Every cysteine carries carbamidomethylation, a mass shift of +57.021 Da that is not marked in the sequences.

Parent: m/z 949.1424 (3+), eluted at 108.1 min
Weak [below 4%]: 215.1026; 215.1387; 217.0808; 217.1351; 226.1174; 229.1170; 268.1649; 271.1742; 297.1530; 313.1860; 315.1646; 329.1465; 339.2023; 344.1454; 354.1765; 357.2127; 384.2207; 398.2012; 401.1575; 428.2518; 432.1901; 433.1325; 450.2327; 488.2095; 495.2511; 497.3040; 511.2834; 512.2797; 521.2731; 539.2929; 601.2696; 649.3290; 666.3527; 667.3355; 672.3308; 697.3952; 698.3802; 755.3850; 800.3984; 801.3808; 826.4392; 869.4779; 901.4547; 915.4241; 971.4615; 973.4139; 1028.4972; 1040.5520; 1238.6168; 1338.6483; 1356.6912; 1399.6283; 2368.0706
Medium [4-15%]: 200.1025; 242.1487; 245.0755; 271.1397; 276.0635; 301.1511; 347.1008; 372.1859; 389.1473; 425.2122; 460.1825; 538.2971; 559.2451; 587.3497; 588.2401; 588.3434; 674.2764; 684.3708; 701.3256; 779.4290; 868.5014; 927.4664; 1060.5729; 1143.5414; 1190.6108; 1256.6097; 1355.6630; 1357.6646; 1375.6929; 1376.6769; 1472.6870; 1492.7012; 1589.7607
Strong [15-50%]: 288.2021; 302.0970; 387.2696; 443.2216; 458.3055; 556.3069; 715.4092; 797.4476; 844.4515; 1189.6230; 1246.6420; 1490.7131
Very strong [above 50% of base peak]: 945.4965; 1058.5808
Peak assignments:
288.2021,y2+ +LR
387.2696,y3+ +V
458.3055,y4+ +A
587.3497,y5+ +E
715.4092,y6+ +Q
844.4515,y7+ +E
945.4965,y8+ +T
1058.5808,y9+ +I
1189.6230,y10+ +M
1246.6420,y11+ +G
1375.6929,y12+ +E
1490.7131,y13+ +D
1589.7607,y14+ +V
301.1511,b3+ +TAQ
372.1859,b4+ +A
443.2216,b5+ +A
556.3069,b6+ +L
684.3708,b7+ +Q
797.4476,b8+ +I
1143.5414,b11+ +ACD
271.1742,y2-NH3+
697.3952,y6-H2O+
698.3802,y6-NH3+
826.4392,y7-H2O+
1357.6646,y12-H2O+
1472.6870,y13-H2O+
354.1765,b4-H2O+
425.2122,b5-H2O+
538.2971,b6-H2O+
666.3527,b7-H2O+
667.3355,b7-NH3+
779.4290,b8-H2O+
1238.6168,b12-H2O+
200.1025,int AQ
215.1026,int VD
215.1387,int IT
217.0808,int DE-CO
229.1170,int DL
242.1487,int LQ
245.0755,int DE
271.1397,int AQA
276.0635,int CD
302.0970,int DEG
313.1860,int ALQ
329.1465,int QEA
344.1454,int VDE
347.1008,int ACD
384.2207,int QAAL
389.1473,int CDL
460.1825,int IACD
Peptide: TAQAALQIACDLVDEGMITEQEAVLR, firm, 99%
Share of listed intensity explained: 79% | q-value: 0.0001 | Observed mass: 2844.405 Da

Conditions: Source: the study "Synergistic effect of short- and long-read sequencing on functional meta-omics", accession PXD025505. Conditions of this sample: organism: human gut metagenome; material: feces; clinical group: healthy; extract: protein fraction from sequential DNA/RNA/protein extraction, in-gel tryptic digest. Digest: trypsin. The instrument used was Q Exactive HF.